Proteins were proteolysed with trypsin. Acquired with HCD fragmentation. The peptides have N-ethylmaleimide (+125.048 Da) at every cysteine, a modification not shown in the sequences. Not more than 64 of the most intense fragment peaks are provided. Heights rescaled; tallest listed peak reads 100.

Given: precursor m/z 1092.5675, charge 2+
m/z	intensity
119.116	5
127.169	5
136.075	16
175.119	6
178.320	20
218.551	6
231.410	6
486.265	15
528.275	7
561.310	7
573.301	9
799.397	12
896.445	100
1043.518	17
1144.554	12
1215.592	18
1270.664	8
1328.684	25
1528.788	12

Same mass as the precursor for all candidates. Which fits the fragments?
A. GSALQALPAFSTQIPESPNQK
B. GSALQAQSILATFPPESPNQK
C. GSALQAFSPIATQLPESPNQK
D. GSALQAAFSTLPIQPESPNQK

Answer: B

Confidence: confident
Assignments: 896.445 (y8), 1328.684 (y12), 1215.592 (y11), 1043.518 (y9), 486.265 (y4), 1528.788 (y14), 1144.554 (y10), 799.397 (y7), 573.301 (y5), 1270.664 (b13-H2O), 528.275 (b6)